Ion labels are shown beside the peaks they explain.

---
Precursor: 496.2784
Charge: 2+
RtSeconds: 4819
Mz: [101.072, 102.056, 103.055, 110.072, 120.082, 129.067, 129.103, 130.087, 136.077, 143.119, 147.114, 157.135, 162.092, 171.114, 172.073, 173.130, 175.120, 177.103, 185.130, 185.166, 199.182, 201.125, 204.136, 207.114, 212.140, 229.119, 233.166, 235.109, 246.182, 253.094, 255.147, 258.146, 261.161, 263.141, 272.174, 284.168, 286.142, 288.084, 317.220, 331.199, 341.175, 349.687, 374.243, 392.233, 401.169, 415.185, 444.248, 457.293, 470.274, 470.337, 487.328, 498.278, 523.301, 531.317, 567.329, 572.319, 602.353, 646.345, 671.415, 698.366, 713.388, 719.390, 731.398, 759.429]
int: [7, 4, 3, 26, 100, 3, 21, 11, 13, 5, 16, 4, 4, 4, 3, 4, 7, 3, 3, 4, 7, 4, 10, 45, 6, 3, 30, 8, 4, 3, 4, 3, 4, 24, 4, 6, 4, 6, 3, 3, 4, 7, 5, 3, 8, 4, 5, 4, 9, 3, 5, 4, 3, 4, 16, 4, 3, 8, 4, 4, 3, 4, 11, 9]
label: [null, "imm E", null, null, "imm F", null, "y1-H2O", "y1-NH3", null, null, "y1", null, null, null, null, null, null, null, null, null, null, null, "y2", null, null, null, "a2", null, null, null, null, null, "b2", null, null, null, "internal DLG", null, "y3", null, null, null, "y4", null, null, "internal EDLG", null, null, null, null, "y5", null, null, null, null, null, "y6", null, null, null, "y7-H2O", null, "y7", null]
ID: FIEDLGIGK
Probability: 99%
Modified residues: none; Precursor mass error: +3.7 ppm; Bonds covered: 7 of 8; Neutral mass: 990.542 Da; Order taken from the database: F1-I2

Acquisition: Species of origin: Candida albicans. Conditions of this sample: material: isolated mitochondria; extract: FASP trypsin digest. The protein sample was treated with trypsin for digestion. Run on LTQ Orbitrap Elite, fragmented with HCD.